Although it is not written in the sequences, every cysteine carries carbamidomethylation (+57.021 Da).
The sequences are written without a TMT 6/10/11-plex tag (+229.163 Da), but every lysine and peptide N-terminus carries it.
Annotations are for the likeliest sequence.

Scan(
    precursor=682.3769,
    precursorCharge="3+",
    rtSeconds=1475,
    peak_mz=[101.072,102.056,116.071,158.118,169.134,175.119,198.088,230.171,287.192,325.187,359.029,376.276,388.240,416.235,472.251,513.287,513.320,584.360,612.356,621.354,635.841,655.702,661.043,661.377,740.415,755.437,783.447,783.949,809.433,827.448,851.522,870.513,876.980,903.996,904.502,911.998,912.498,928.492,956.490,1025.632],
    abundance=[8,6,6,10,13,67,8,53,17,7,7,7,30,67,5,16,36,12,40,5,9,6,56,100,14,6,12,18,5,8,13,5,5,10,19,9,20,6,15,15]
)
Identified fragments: Imm-Q at 101.072, Imm-E at 102.056, y1 at 175.119, tag ion at 230.171, b1 at 287.192, internal-PVQ at 325.187, a2 at 388.240, b2 at 416.235, y4-64 at 472.251, b3 at 513.287, a4 at 584.360, b4 at 612.356, prec-64^3+ at 661.043, prec-64^3+ M+1 at 661.377, b5 at 740.415, b10^2+ at 755.437, b6-18 at 809.433, b6 at 827.448, a7 at 928.492, b7 at 956.490, y7-64 at 1025.632
Proposed sequence: GEPVQSEPVKM(ox)VDR 99%
Modifications: oxidation on M11
Calculated mass: 2044.1029 Da
Bonds covered: 9 of 13
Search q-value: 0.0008
From protein: Titin (Ttn, A2ASS6)
Protein's organism: Mus musculus
Observed mass: 2044.109 Da
Order not fixed by the main ion series: P8-K10, M11-D13

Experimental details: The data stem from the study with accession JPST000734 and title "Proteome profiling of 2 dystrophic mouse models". Sample from Mus musculus. Sample conditions: strain: C57BL/6 background; material: tibialis anterior muscle; health: mixed: healthy and Duchenne muscular dystrophy models; time: 80 weeks of age; multiplexed genotypes: wild type, mdx, mdx52 (3 mice each); fraction: IEF fraction 59. Proteins were proteolysed with trypsin. Measured on Q Exactive (HCD).